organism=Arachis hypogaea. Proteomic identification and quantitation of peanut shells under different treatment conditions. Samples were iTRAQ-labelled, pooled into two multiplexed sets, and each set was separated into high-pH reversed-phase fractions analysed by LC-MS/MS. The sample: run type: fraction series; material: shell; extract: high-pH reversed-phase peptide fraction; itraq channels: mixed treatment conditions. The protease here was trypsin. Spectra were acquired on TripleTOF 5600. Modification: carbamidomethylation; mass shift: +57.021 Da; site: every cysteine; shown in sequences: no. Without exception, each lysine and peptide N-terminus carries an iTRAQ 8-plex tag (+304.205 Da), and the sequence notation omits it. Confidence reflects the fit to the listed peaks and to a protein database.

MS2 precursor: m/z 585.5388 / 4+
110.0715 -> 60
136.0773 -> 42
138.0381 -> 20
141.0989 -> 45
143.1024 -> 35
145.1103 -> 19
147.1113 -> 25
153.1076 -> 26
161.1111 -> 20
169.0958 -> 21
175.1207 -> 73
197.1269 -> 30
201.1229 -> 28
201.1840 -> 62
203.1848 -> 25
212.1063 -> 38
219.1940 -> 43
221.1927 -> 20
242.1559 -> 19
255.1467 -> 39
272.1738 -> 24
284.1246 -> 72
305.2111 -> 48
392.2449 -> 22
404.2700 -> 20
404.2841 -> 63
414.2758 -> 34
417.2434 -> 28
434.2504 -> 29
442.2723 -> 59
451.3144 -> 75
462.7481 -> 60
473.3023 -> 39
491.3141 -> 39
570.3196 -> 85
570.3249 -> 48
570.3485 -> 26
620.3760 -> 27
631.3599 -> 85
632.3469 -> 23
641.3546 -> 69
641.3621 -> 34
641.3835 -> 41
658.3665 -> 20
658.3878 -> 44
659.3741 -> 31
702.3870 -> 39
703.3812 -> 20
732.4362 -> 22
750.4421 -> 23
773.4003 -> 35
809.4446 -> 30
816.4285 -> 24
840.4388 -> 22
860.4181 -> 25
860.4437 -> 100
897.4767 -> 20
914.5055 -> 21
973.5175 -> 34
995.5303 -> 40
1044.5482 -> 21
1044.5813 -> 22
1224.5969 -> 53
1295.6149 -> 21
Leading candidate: HQAPADANDAALSDLQLER (confidence 0.50) / HQAPADANDAAISDLQLER (confidence 0.50)
Peak annotations for the first candidate:
110.0715 -> 60 = imm H
136.0773 -> 42 = ?
138.0381 -> 20 = ?
141.0989 -> 45 = ?
143.1024 -> 35 = ?
145.1103 -> 19 = ?
147.1113 -> 25 = ?
153.1076 -> 26 = ?
161.1111 -> 20 = ?
169.0958 -> 21 = ?
175.1207 -> 73 = y1
197.1269 -> 30 = ?
201.1229 -> 28 = ?
201.1840 -> 62 = ?
203.1848 -> 25 = ?
212.1063 -> 38 = ?
219.1940 -> 43 = ?
221.1927 -> 20 = ?
242.1559 -> 19 = ?
255.1467 -> 39 = ?
272.1738 -> 24 = ?
284.1246 -> 72 = internal PAD
305.2111 -> 48 = cleaved tag
392.2449 -> 22 = ?
404.2700 -> 20 = ?
404.2841 -> 63 = ?
414.2758 -> 34 = a1
417.2434 -> 28 = y3
434.2504 -> 29 = ?
442.2723 -> 59 = b1
451.3144 -> 75 = ?
462.7481 -> 60 = b6(2+)
473.3023 -> 39 = ?
491.3141 -> 39 = ?
570.3196 -> 85 = ?
570.3249 -> 48 = b2
570.3485 -> 26 = ?
620.3760 -> 27 = ?
631.3599 -> 85 = ?
632.3469 -> 23 = ?
641.3546 -> 69 = ?
641.3621 -> 34 = b3
641.3835 -> 41 = ?
658.3665 -> 20 = ?
658.3878 -> 44 = y5
659.3741 -> 31 = ?
702.3870 -> 39 = ?
703.3812 -> 20 = ?
732.4362 -> 22 = ?
750.4421 -> 23 = ?
773.4003 -> 35 = y6
809.4446 -> 30 = b5
816.4285 -> 24 = ?
840.4388 -> 22 = ?
860.4181 -> 25 = ?
860.4437 -> 100 = y7
897.4767 -> 20 = ?
914.5055 -> 21 = ?
973.5175 -> 34 = y8
995.5303 -> 40 = b7
1044.5482 -> 21 = ?
1044.5813 -> 22 = y9
1224.5969 -> 53 = b9
1295.6149 -> 21 = b10